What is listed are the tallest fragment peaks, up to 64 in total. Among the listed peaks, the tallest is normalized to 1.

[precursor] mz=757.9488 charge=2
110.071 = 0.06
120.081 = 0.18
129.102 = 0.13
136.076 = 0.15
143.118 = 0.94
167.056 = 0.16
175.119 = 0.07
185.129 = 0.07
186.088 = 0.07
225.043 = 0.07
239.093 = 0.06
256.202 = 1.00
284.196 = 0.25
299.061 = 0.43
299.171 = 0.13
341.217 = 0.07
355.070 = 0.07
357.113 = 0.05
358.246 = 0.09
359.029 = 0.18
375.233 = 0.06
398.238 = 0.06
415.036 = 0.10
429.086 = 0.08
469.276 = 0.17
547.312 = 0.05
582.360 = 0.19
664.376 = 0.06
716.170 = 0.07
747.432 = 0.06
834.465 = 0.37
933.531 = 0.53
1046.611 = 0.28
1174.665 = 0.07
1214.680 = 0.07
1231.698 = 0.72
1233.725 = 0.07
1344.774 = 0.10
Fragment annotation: y1 = 175.12; y3 = 375.23; y5 = 547.31; y7 = 747.43; y8 = 834.47; y9 = 933.53; y10 = 1046.61; y11 = 1174.67; y12 = 1231.70; y13 = 1344.77; b2 = 284.20; b3 = 341.22; b4 = 469.28; b5 = 582.36; y12-NH3 = 1214.68; y13-NH3^2 = 664.38; a1 = 143.12; a2 = 256.20; int(GQ) = 186.09; int(IGQ) = 299.17; int(GQIV) = 398.24
Candidates, best first:
1) [Carbamidomethyl]-LIGQIVSSITASLR - 0.80
Measured neutral mass: 1513.883 Da

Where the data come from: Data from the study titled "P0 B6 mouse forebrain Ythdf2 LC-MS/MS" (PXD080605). The sample originates from Mus musculus. Experimental condition: strain: C57BL/6; material: forebrain; time: postnatal day 0; genotype: wild type; treatment: Ythdf2 antibody pull-down; extract: co-immunoprecipitation, in-gel digest. Digestion enzyme: trypsin. Precursors were fragmented using HCD; instrument: Q Exactive Plus.